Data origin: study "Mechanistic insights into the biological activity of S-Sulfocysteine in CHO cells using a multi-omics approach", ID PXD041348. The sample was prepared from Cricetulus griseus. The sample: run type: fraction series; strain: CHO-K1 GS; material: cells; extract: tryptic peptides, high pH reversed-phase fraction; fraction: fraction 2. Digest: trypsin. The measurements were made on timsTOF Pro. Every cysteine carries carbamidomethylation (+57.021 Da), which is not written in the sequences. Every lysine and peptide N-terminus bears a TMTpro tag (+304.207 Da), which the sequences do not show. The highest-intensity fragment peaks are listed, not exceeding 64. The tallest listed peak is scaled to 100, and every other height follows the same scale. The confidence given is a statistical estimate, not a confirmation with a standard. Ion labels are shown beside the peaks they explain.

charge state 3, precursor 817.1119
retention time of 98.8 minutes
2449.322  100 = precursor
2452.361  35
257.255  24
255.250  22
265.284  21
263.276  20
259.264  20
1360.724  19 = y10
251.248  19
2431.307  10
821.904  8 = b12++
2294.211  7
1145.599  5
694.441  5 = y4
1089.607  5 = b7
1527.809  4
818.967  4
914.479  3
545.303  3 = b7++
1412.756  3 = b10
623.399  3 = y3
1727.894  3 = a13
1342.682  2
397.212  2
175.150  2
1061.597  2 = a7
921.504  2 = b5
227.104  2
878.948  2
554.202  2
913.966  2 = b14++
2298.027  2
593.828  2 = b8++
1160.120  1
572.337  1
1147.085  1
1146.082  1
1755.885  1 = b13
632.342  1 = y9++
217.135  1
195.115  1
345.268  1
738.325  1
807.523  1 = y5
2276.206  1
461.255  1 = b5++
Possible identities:
1. RSEPFPAPPEDDIATAK | very likely, 90%
Calculated mass: 2448.3146 Da | Matched intensity: 42% | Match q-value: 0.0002 | Source protein: Katanin p80 WD40 repeat-containing subunit B1 (Katnb1, A0A8C2LKX1) | Residues: 399-415 | Protein's organism: Cricetulus griseus | Precursor neutral mass: 2448.314 Da | Order taken from the database: R1-F5, P6-A7, P9-E10, T15-K17